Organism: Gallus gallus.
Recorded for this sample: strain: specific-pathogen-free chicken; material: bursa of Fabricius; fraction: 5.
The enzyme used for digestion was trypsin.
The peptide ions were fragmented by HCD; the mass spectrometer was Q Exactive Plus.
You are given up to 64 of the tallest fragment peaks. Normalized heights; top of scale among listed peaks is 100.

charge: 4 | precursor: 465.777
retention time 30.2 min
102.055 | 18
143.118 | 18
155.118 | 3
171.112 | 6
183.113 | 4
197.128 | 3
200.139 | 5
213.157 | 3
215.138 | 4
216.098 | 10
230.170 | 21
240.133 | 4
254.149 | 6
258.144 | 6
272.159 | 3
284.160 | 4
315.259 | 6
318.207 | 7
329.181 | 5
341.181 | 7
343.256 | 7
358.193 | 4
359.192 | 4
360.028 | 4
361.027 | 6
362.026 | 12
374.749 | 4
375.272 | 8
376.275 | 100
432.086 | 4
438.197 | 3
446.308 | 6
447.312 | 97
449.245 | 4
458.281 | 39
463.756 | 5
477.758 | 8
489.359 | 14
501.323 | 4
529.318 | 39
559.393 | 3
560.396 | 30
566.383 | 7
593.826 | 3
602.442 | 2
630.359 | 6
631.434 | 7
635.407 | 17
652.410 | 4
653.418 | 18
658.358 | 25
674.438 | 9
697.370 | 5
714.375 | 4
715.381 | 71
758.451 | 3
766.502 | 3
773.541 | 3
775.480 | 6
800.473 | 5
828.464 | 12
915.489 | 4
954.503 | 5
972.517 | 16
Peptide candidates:
1. (+229.16)-IDAEGLSGLTNLAK(+229.16) (confidence 99%)
Mods: a TMT 6/10/11-plex tag on the N-terminus and a TMT 6/10/11-plex tag on K14
Explained intensity: 75%
Cleavages seen: 13 of 13
Taxon: Gallus gallus
Precursor neutral mass: 1859.079 Da
Identified fragments: 376.275 (y1 +K(+229.16)), 447.312 (y2 +A), 560.396 (y3 +L), 674.438 (y4 +N), 775.480 (y5 +T), 343.256 (b1 +(+229.16)-I), 458.281 (b2 +D), 529.318 (b3 +A), 658.358 (b4 +E), 715.381 (b5 +G), 828.464 (b6 +L), 915.489 (b7 +S), 972.517 (b8 +G), 697.370 (b5-H2O), 954.503 (b8-H2O), 315.259 (a1), 501.323 (a3), 800.473 (a6), 143.118 (int(GL-CO)), 171.112 (int(GL)), 197.128 (int(LT-H2O)), 215.138 (int(LT)), 216.098 (int(TN)), 240.133 (int(GLS-H2O)), 254.149 (int(GLT-H2O)), 258.144 (int(GLS)), 272.159 (int(GLT)), 329.181 (int(LTN)), 359.192 (int(SGLT)), 102.055 (immonium E), 230.170 (cleaved tag)